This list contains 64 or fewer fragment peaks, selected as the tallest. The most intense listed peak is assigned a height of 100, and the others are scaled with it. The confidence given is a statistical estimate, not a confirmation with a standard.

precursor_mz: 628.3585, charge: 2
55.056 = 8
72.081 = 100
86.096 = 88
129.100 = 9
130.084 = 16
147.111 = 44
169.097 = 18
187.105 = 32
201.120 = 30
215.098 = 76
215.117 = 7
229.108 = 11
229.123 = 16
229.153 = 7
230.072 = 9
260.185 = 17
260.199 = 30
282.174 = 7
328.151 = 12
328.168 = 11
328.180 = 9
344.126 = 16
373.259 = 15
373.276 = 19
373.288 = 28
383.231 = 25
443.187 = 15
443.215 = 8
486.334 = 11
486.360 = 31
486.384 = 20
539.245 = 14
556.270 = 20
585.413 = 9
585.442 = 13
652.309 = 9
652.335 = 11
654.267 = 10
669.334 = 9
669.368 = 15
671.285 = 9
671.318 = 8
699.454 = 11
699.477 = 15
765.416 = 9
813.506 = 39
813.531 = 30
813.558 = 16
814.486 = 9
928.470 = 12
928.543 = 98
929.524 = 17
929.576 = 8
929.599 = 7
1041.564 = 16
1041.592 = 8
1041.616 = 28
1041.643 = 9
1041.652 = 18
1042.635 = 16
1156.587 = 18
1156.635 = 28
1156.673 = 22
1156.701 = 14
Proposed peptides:
1. VDLDNNVLLIK - 99%
Modifications: none; Elemental formula: C56H98N14O18; Precursor mass error: -12.7 ppm; Share of listed intensity explained: 54%; Bond coverage: 10 of 10; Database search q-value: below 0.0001; Protein: Large ribosomal subunit protein uL3 (rplC, A5VLK5); Position in protein: 178-188; Protein's organism: Limosilactobacillus reuteri; Observed mass: 1254.702 Da
Peak labels:
55.056 = 8 <?>
72.081 = 100 <V immonium>
86.096 = 88 <L/I immonium>
129.100 = 9 <y1-18>
130.084 = 16 <y1-17>
147.111 = 44 <y1>
169.097 = 18 <?>
187.105 = 32 <a2>
201.120 = 30 <?>
215.098 = 76 <b2>
215.117 = 7 <?>
229.108 = 11 <?>
229.123 = 16 <?>
229.153 = 7 <?>
230.072 = 9 <?>
260.185 = 17 <?>
260.199 = 30 <y2>
282.174 = 7 <?>
328.151 = 12 <?>
328.168 = 11 <?>
328.180 = 9 <b3>
344.126 = 16 <int(DNN)>
373.259 = 15 <?>
373.276 = 19 <y3>
373.288 = 28 <?>
383.231 = 25 <?>
443.187 = 15 <int(DNNV)>
443.215 = 8 <b4>
486.334 = 11 <?>
486.360 = 31 <y4>
486.384 = 20 <?>
539.245 = 14 <b5-18>
556.270 = 20 <?>
585.413 = 9 <?>
585.442 = 13 <y5>
652.309 = 9 <?>
652.335 = 11 <?>
654.267 = 10 <b6-17>
669.334 = 9 <?>
669.368 = 15 <?>
671.285 = 9 <b6>
671.318 = 8 <?>
699.454 = 11 <?>
699.477 = 15 <y6>
765.416 = 9 <?>
813.506 = 39 <?>
813.531 = 30 <y7>
813.558 = 16 <?>
814.486 = 9 <?>
928.470 = 12 <?>
928.543 = 98 <y8>
929.524 = 17 <?>
929.576 = 8 <?>
929.599 = 7 <?>
1041.564 = 16 <?>
1041.592 = 8 <?>
1041.616 = 28 <?>
1041.643 = 9 <y9>
1041.652 = 18 <?>
1042.635 = 16 <?>
1156.587 = 18 <?>
1156.635 = 28 <?>
1156.673 = 22 <y10>
1156.701 = 14 <?>

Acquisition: Recorded for this sample: organism: Lactobacillus reuteri; strain: ATCC 23272; material: cell pellet; time: 60 h growth; medium: MRS broth, anaerobic. Protein cleavage by trypsin. The peptides were measured on TripleTOF 5600.